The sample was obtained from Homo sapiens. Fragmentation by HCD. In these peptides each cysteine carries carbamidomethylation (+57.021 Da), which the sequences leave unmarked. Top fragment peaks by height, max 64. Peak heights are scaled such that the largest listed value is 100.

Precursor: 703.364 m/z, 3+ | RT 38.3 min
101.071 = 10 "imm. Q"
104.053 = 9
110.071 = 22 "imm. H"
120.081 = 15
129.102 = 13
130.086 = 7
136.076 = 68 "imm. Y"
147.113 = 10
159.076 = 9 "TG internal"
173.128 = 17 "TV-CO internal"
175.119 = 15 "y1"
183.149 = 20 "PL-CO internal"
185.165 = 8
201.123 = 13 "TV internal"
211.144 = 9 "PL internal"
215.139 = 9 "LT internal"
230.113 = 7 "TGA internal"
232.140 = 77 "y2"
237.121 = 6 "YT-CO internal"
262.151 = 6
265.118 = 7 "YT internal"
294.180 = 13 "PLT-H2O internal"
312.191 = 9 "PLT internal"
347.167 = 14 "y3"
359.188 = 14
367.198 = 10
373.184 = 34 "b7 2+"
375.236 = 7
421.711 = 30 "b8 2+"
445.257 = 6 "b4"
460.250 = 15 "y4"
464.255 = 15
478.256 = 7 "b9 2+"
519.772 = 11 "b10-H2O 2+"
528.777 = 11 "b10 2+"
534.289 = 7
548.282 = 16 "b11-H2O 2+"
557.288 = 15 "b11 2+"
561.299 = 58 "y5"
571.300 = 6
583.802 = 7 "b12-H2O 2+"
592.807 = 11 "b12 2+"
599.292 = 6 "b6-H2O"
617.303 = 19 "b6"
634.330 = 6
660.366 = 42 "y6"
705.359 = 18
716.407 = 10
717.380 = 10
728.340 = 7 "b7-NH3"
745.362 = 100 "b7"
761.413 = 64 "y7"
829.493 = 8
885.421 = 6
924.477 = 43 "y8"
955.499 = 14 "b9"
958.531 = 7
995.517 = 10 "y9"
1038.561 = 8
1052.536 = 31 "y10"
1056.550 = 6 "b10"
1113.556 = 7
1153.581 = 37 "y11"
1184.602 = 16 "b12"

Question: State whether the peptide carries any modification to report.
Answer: Nope.

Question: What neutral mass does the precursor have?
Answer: 2107.070 Da; that is (m/z − 1.00728) times 3.

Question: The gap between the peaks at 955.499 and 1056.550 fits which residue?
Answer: The gap is 101.051, which matches threonine (T), residue mass 101.048.

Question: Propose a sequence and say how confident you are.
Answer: {"PPHIGDQPLTGAYTVTLDGR": "near certain, 99%"}